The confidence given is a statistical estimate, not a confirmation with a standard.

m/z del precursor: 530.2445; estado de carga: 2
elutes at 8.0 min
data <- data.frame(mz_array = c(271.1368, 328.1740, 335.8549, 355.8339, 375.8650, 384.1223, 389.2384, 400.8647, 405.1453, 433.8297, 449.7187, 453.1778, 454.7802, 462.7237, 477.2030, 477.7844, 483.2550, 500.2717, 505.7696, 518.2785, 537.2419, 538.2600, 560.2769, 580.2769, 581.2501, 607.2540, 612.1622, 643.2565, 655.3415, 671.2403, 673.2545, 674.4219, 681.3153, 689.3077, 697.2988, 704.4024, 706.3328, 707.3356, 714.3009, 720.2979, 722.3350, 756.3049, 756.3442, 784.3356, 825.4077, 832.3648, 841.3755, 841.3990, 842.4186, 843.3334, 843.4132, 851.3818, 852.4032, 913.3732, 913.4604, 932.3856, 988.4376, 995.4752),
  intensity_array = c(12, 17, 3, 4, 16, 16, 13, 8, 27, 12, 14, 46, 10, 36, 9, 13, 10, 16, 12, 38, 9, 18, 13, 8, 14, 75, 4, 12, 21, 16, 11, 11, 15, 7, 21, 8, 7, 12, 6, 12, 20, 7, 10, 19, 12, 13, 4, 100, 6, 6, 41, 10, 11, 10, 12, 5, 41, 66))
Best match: AM[Oxidation]DAHEIEK (99%)
Modifications: oxidation on M2
Calculated mass: 1058.4703 Da
Precursor mass error: +3.9 ppm
Matched intensity: 31%
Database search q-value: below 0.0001
Source protein: BolA-related protein (BruAb1_0849, Q57DR9)
Protein's organism: Brucella abortus
Precursor neutral mass: 1058.474 Da
Residues the ladder does not order: D3-A4
Annotation: 328.1740 = y5 2+, 389.2384 = y3, 405.1453 = b4, 500.2717 = y4-H2O, 518.2785 = y4, 655.3415 = y5, 671.2403 = b6, 784.3356 = b7, 841.3990 = y7, 913.3732 = b8, 988.4376 = y8

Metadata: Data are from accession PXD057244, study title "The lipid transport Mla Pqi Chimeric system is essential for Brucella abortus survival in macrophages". In terms of species, the sample is from Brucella abortus. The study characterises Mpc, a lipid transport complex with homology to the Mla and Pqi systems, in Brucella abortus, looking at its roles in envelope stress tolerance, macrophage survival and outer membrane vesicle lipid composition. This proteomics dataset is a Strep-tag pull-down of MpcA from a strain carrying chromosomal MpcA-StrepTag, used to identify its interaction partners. The sample: material: cell lysate; extract: Strep-tag affinity pull-down of MpcA (MagStrep XT beads). The enzyme used for digestion was trypsin. Instrument of acquisition: timsTOF Pro.